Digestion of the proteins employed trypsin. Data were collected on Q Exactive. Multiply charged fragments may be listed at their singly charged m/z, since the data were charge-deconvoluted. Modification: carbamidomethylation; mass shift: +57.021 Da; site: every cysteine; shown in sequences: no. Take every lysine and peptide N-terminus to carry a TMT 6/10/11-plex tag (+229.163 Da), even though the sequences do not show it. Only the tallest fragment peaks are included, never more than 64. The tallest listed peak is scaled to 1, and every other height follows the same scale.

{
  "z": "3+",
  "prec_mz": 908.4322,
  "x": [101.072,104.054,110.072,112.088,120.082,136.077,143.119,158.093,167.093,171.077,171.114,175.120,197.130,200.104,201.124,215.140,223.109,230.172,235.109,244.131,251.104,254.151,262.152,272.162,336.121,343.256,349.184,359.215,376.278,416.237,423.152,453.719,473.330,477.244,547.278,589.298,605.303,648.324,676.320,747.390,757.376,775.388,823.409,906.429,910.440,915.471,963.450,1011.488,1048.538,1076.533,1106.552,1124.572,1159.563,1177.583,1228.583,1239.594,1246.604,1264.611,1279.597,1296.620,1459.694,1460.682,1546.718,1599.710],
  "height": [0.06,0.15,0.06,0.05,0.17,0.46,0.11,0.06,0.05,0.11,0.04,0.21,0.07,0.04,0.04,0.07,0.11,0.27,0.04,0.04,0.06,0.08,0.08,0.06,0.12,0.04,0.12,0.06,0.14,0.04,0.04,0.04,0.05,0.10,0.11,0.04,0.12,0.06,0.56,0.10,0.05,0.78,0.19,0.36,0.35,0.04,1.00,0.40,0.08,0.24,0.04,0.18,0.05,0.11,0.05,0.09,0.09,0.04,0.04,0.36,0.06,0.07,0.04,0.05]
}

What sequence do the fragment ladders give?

At charge 3+, a precursor m/z of 908.4322 gives a neutral mass of 2722.275 Da.

y series, C-terminal end first, starting from the mass of water plus a proton (19.018):
y1 175.120: +156.102 = R
y2 262.152: +87.032 = S
y3 349.184: +87.032 = S
y4 477.244: +128.060 = Q
y5 605.303: +128.059 = Q
y7 823.409: +218.106 = maybe A + F; order not shown
y8 910.440: +87.031 = S
y9 1011.488: +101.048 = T
y10 1124.572: +113.084 = L/I
y11 1239.594: +115.022 = D
y12 1296.620: +57.026 = G
y13 1459.694: +163.074 = Y
y14 1546.718: +87.024 = S
Whole peptide (MH+) minus the last y ion: 1176.56 = residues left unassigned

Beginning at a proton (1.007), read the b ions from the N-terminus:
b1 359.215: +358.208 = E with the terminal +229.16
b2 416.237: +57.022 = G
b3 547.278: +131.041 = M
b4 676.320: +129.042 = E
b5 775.388: +99.068 = V
b6 906.429: +131.041 = M
b7 963.450: +57.021 = G
b8 1076.533: +113.083 = L/I
b9 1177.583: +101.050 = T
b10 1264.611: +87.028 = S

These steps get as far as EGMEVMGLTSYGDLTS(218.106 Da)QQSSR, leaving the gaps open. L stands for leucine or isoleucine, which have the same mass.

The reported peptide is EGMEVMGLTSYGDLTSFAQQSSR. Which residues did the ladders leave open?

FA accounts for the 218.106 gap (calc. 218.106).
Total: 2722.278 Da calculated, 2722.275 Da from the precursor.

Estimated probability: 99%
Interpreted peaks: imm. Q (101.072), imm. M (104.054), imm. R-NH3 (112.088), imm. F (120.082), imm. Y (136.077), int GL-CO (143.119), y1-NH3 (158.093), int GL (171.114), y1 (175.120), int LT-H2O (197.130), int AQ (200.104), int LT (215.140), int SY-CO (223.109), cleaved tag (230.172), int SF (235.109), int SY (251.104), int GLT-H2O (254.151), y2 (262.152), int GLT (272.162), int YGD (336.121), y3 (349.184), b1 (359.215), b2 (416.237), int SYGD (423.152), y4 (477.244), b3 (547.278), y5 (605.303), a4 (648.324), b4 (676.320), a5 (747.390), b5-H2O (757.376), b5 (775.388), y7 (823.409), b6 (906.429), y8 (910.440), b7 (963.450), y9 (1011.488), a8 (1048.538), b8 (1076.533), y10 (1124.572), b9-H2O (1159.563), b9 (1177.583), y11 (1239.594), b10-H2O (1246.604), b10 (1264.611), y12-NH3 (1279.597), y12 (1296.620), y13 (1459.694), y14 (1546.718)